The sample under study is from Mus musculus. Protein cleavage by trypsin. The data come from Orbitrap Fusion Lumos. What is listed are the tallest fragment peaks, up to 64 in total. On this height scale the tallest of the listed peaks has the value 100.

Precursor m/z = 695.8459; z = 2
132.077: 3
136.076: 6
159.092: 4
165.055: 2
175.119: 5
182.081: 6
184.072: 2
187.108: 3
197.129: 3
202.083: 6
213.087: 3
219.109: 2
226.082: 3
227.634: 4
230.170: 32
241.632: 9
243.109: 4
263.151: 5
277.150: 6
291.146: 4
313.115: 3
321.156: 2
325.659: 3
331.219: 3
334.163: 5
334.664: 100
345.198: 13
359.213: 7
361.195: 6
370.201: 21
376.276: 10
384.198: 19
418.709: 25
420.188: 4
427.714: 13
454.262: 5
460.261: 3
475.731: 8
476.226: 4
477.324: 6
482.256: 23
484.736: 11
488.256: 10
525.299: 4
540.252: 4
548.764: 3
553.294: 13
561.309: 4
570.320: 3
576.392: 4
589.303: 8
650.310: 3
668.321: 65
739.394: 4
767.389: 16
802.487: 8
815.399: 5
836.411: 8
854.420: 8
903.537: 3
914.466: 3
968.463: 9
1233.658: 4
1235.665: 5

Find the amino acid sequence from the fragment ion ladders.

The precursor ion (m/z 695.8459, charge 2+) has a neutral mass of 1389.677 Da.

b series (read from the N-terminus; start 1.007, a proton):
b1 345.198: +344.191 = D with the terminal +229.16
b2 482.256: +137.058 = H
b3 553.294: +71.038 = A
b4 668.321: +115.027 = D
b5 767.389: +99.068 = V
b6 854.420: +87.031 = S
b7 968.463: +114.043 = N
(MH+ - H2O) less the final b ion: 404.21 = an unassigned stretch

These singly charged ions give only part of the sequence: (+229.16)-DHADVSN(404.21 Da).

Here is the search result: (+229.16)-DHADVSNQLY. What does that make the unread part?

404.21 = QLY (calculated 404.206)
Whole peptide: calculated 1389.673 Da, measured 1389.677.

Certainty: 99%
Marked peaks: y1 (182.081), b1 (345.198), b2 (482.256), b3 (553.294), b4 (668.321), b5 (767.389), b5^2 (384.198), b6 (854.420), b6^2 (427.714), b7 (968.463), b7^2 (484.736), b8^2 (548.764), b4-H2O (650.310), b6-H2O (836.411), b6-H2O^2 (418.709), b7-H2O^2 (475.731), b7-NH3^2 (476.226), b8-NH3^2 (540.252), a2 (454.262), a3 (525.299), a5 (739.394), internal SN-H2O (184.072), internal VS (187.108), internal SN (202.083), internal NQ (243.109), Y immonium (136.076), tag ion (230.170)